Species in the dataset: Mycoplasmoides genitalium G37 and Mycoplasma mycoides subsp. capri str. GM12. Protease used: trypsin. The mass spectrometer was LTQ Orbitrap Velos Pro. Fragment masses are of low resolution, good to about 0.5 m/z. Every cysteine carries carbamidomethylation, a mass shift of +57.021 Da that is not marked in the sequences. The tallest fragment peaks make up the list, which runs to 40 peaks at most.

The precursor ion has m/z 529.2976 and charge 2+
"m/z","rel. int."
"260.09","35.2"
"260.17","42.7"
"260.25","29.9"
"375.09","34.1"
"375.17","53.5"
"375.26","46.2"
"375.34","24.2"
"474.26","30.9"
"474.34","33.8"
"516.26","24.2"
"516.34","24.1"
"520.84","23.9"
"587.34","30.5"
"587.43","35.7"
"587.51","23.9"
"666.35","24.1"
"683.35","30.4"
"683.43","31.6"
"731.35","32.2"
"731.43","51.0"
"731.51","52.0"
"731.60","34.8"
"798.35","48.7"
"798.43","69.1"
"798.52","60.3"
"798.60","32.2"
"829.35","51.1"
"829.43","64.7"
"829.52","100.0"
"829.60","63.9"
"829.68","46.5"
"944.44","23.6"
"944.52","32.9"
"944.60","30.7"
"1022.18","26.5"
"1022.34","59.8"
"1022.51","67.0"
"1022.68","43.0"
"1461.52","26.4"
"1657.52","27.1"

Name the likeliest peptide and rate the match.
- IDNQLVDIK (very high)

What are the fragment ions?
y2 260.17
y3 375.17
y4 474.34
y5 587.43
b6-NH3 666.35
b6 683.43
b7 798.43
y7 829.52
y8 944.52

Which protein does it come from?
DEAD/DEAH box helicase family protein (TS59_0518, A0AAE2EJ01, Mycoplasma mycoides), residues 372 to 380.

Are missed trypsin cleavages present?
No missed sites.